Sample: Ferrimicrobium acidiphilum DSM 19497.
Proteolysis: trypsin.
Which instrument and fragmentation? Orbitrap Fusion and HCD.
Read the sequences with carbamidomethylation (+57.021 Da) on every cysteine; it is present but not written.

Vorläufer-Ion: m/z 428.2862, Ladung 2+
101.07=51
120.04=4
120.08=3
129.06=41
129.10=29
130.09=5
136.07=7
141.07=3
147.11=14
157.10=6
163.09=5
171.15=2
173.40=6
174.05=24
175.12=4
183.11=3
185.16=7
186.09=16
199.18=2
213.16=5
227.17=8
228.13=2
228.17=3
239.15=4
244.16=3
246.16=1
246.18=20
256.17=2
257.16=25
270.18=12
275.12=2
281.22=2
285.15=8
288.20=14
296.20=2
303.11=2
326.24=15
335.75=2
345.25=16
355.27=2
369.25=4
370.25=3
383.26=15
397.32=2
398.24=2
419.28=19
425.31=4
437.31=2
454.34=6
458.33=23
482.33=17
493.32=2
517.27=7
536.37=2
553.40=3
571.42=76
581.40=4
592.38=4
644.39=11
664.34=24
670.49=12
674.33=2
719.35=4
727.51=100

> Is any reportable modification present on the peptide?
No, none to report.

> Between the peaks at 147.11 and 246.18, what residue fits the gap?
Subtraction gives 99.07, which matches the residue mass of valine (V) (99.07).

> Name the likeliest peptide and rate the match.
#1 GAGVLLVVK, probability 0.99

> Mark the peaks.
y1 = 147.11 | y2 = 246.18 | y3 = 345.25 | y4 = 458.33 | y5 = 571.42 | y6 = 670.49 | y6++ = 335.75 | y7 = 727.51 | b2 = 129.06 | b3 = 186.09 | b4 = 285.15 | b5 = 398.24 | y1-H2O = 129.10 | y1-NH3 = 130.09 | y2-H2O = 228.17 | b6-H2O = 493.32 | b7-H2O = 592.38 | a2 = 101.07 | a4 = 257.16 | a5 = 370.25 | parent-H2O++ = 419.28 | int. GV = 157.10 | int. VL-CO = 185.16 | int. LL-CO = 199.18 | int. VL = 213.16 | int. LL = 227.17 | int. AGV = 228.13 | int. GVL = 270.18 | int. VLL = 326.24 | int. GVLL = 383.26 | int. VLLV = 425.31

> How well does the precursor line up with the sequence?
Against the calculated m/z of 428.2867, the error is -1.3 ppm.